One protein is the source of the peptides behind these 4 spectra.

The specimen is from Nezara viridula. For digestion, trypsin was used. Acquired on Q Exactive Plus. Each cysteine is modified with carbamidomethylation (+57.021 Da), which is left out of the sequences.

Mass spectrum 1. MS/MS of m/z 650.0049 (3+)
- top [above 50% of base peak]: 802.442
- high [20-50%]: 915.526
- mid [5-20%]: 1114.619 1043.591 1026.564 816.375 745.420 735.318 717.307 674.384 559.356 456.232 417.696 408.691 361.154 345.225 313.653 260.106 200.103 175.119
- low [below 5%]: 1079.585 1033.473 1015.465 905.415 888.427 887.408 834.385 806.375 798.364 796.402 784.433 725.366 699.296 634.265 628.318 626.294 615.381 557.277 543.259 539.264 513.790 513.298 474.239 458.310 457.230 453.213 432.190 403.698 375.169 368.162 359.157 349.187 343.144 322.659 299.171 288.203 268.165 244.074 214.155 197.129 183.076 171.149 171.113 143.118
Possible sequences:
#1 VCTICTVAQIGADTLGLR (confidence 99%)
Assignments: 802.442 y8 | 915.526 y9 | 559.356 y5 | 200.103 AQ internal | 674.384 y6 | 745.420 y7 | 717.307 b6-H2O | 1114.619 y11 | 735.318 b6 | 1043.591 y10 | 345.225 y3 | 175.119 y1 | 816.375 b7-H2O | 361.154 b3 | 260.106 b2 | 456.232 b4-H2O | 1026.564 y10-NH3 | 343.144 b3-H2O | 1033.473 b9 | 834.385 b7 | 474.239 b4 | 784.433 y8-H2O | 458.310 y4 | 171.113 VA internal | 299.171 VAQ internal | 905.415 b8 | 887.408 b8-H2O | 143.118 VA-CO internal | 288.203 y2 | 375.169 CTI internal | 1015.465 b9-H2O | 432.190 CTVA internal | 634.265 b5

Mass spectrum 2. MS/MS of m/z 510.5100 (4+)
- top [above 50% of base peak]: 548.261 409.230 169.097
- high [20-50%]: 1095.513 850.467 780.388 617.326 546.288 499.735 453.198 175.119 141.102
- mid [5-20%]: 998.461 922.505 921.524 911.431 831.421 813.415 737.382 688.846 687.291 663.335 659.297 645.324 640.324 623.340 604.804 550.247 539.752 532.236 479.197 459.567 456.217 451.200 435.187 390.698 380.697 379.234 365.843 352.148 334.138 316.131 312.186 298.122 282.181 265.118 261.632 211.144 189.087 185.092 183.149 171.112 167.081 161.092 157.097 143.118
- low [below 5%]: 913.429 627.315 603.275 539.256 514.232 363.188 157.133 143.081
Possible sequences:
#1 TSYTPLPALPSMYAHPHR (confidence 99%)
Assignments: 548.261 y9(2+) | 409.230 y3 | 169.097 PA internal | 1095.513 y9 | 617.326 y5 | 780.388 y6 | 546.288 y4 | 499.735 y8(2+) | 141.102 PA-CO internal | 453.198 b4 | 175.119 y1 | 663.335 b6 | 998.461 y8 | 604.804 y10(2+) | 550.247 b5 | 688.846 y12(2+) | 282.181 LPA internal | 365.843 y9(3+) | 532.236 b5-H2O | 687.291 PSMYAH internal | 831.421 b8 | 459.567 y12(3+) | 911.431 y7 | 185.092 PS internal | 183.149 PL-CO internal | 456.217 y7(2+) | 298.122 PSM-H2O internal | 334.138 b3-H2O | 813.415 b8-H2O | 645.324 b6-H2O | 435.187 b4-H2O | 379.234 PLPA internal | 316.131 PSM internal | 189.087 b2 | 211.144 PL internal | 157.097 PS-CO internal | 161.092 a2 | 352.148 b3 | 640.324 y11(2+) | 539.752 y9-NH3(2+) | 167.081 PS-H2O internal | 390.698 y6(2+) | 479.197 PSMY internal | 265.118 YT internal | 539.256 y9-H2O(2+)
Probably co-isolated: VALNFLSEK (2+, m/z 510.79): 171.112 b2 | 363.188 y3 | 623.340 y5 | 737.382 y6 | 850.467 y7

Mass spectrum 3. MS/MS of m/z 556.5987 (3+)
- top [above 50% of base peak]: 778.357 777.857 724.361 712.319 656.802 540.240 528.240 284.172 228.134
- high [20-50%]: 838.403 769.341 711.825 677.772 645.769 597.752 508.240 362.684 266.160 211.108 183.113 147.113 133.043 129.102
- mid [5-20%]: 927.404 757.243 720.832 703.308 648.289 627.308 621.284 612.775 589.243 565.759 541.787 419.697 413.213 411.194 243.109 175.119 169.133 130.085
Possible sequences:
#1 LNQACDKNPVDEHK (confidence 99%)
Assignments: 724.361 y6 | 778.357 y13(2+) M+1 | 656.802 y11(2+) | 528.240 y4 | 777.857 y13(2+) | 228.134 b2 | 284.172 y2 | 712.319 y12-NH3(2+) | 211.108 b2-NH3 | 711.825 y12-H2O(2+) | 362.684 y6(2+) | 129.102 y1-H2O | 769.341 y13-NH3(2+) | 147.113 y1 | 838.403 y7 | 266.160 y2-H2O | 133.043 immonium C(cam) | 720.832 y12(2+) | 413.213 y3 | 648.289 y11-NH3(2+) | 627.308 y5 | 927.404 b8-NH3 | 621.284 y10(2+) | 243.109 NQ internal | 612.775 y10-NH3(2+) | 130.085 y1-NH3 | 411.194 y7-NH3(2+)

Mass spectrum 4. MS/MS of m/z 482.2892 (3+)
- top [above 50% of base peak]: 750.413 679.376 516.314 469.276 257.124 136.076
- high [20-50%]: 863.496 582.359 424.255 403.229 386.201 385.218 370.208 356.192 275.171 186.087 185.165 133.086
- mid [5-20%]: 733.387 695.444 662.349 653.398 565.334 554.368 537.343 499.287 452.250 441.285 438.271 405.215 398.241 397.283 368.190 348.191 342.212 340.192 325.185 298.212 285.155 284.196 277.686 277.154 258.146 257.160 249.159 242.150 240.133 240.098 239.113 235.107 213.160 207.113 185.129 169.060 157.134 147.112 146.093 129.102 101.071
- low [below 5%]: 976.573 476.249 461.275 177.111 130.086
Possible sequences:
#1 LVGQAIIAYLQQK (confidence 99%)
Assignments: 750.413 y6 | 679.376 y5 | 136.076 immonium Y | 516.314 y4 | 469.276 b5 | 257.124 QQ internal | 863.496 y7 | 185.165 a2 | 582.359 b6 | 386.201 y3-NH3 | 385.218 y3-H2O | 370.208 LQQ internal | 275.171 y2 | 403.229 y3 | 186.087 GQ internal | 356.192 VGQA internal | 258.146 y2-NH3 | 207.113 AY-CO internal | 213.160 b2 | 185.129 AI internal | 285.155 VGQ internal | 157.134 AI-CO internal | 242.150 LQ internal | 452.250 b5-NH3 | 298.212 AII internal | 398.241 b4 | 554.368 a6 | 235.107 AY internal | 348.191 IAY internal | 257.160 y2-H2O | 249.159 YL-CO internal | 565.334 b6-NH3 | 129.102 y1-H2O | 101.071 immonium Q | 147.112 y1 | 695.444 b7 | 733.387 y6-NH3 | 405.215 YLQ internal | 340.192 y5(2+) | 662.349 y5-NH3 | 277.154 YL internal | 499.287 y4-NH3 | 976.573 y8 | 476.249 AYLQ internal | 461.275 IIAY internal | 130.086 y1-NH3

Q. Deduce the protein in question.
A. Coatomer subunit alpha (NEZAVI_LOCUS3146, A0A9P0H3A2).

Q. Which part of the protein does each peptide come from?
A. LVGQAIIAYLQQK (622-634), TSYTPLPALPSMYAHPHR (955-972), LNQACDKNPVDEHK (1131-1144), VCTICTVAQIGADTLGLR (1187-1204).

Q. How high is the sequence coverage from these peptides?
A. Out of 1211 residues, 63; that is 5%.